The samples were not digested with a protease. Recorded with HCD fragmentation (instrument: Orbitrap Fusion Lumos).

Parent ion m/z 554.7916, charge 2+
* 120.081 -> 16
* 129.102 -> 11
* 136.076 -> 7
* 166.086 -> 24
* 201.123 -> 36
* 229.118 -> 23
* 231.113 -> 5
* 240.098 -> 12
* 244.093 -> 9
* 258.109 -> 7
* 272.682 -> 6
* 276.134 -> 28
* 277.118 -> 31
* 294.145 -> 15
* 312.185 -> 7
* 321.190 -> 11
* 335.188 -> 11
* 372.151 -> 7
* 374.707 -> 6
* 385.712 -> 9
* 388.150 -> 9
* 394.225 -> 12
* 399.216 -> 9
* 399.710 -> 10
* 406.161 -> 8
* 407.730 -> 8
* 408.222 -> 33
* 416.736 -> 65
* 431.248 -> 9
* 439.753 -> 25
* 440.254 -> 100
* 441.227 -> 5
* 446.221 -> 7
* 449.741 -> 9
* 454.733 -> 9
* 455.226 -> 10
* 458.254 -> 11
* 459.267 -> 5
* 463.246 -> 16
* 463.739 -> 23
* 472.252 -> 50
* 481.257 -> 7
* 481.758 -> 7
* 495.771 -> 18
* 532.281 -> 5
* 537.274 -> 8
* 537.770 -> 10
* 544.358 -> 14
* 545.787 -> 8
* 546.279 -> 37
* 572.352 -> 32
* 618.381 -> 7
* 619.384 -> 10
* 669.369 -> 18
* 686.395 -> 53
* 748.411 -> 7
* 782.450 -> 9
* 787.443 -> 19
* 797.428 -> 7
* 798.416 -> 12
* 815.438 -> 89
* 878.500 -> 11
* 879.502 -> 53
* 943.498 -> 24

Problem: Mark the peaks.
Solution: y_1 +F = 166.086, y_2 +Q = 294.145, b_4 = 459.267, b_5 +I = 572.352, b_6 +N = 686.395, b_7 +E = 815.438, b_7²⁺ = 408.222, b_8 +Q = 943.498, b_8²⁺ = 472.252, y_2-H2O = 276.134, y_2-NH3 = 277.118, y_3-NH3 = 406.161, b_6-NH3 = 669.369, b_6-NH3²⁺ = 335.188, b_7-H2O = 797.428, b_7-NH3 = 798.416, b_7-H2O²⁺ = 399.216, b_7-NH3²⁺ = 399.710, b_8-H2O²⁺ = 463.246, b_8-NH3²⁺ = 463.739, a_5 = 544.358, a_7 = 787.443, parent-H2O²⁺ = 545.787, parent-NH3²⁺ = 546.279, SI internal = 201.123, EQ-H2O internal = 240.098, NE internal = 244.093, EQ internal = 258.109, NEQ internal = 372.151, imm. F = 120.081

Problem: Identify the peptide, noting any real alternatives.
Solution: RKSSINEQF
ID confidence: 99%
Not ruled out: none in contention

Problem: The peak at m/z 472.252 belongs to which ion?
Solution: m/z 472.252 is assigned as b_8²⁺, that is, the first 8 residues (RKSSINEQ), charge 2+.